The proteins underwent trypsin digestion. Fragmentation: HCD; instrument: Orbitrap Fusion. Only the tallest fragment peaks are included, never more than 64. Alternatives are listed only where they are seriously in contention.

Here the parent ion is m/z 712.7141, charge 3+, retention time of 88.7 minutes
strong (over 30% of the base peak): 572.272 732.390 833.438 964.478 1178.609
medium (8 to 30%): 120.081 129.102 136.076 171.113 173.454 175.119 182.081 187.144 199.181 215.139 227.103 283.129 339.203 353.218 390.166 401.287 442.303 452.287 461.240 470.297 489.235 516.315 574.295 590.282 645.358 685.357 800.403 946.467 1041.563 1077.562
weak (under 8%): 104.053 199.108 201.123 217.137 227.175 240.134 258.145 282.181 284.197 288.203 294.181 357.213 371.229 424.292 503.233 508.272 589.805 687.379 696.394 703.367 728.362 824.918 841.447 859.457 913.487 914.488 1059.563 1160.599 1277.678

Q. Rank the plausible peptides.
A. LGLSVPEYVTIMTSEDIIR
Certainty: 99%
Close rivals: none in contention

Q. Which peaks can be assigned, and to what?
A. y(1) at 175.119 | y(2) at 288.203 | y(3) at 401.287 | y(4) at 516.315 | y(5) at 645.358 | y(6) at 732.390 | y(7) at 833.438 | y(8) at 964.478 | y(9) at 1077.562 | y(10) at 1178.609 | y(10)++ at 589.805 | y(11) at 1277.678 | b(2) at 171.113 | b(3) at 284.197 | b(4) at 371.229 | b(5) at 470.297 | b(7) at 696.394 | b(8) at 859.457 | y(8)-H2O at 946.467 | y(10)-H2O at 1160.599 | y(14)-H2O++ at 824.918 | b(4)-H2O at 353.218 | b(5)-H2O at 452.287 | b(8)-H2O at 841.447 | b(10)-H2O at 1041.563 | a(5) at 442.303 | int. TI-CO at 187.144 | int. PE-CO at 199.108 | int. II-CO at 199.181 | int. LS at 201.123 | int. TI at 215.139 | int. PE at 227.103 | int. II at 227.175 | int. GLS-H2O at 240.134 | int. GLS at 258.145 | int. GLSV at 357.213 | int. PEY at 390.166 | int. VPEY at 489.235 | int. PEYVT at 590.282 | int. PEYVTI at 703.367 | Imm-M at 104.053 | Imm-Y at 136.076

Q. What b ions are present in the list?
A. b2, b3, b4, b5, b7 and b8.

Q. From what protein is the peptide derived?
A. DNA-directed RNA polymerase subunit beta (rpoB, A0AA86AJL6, Sulfurospirillum multivorans), residues 424 to 442.

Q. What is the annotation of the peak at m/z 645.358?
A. Peak m/z 645.358 -> y(5): the last 5 residues (EDIIR), charge 1+.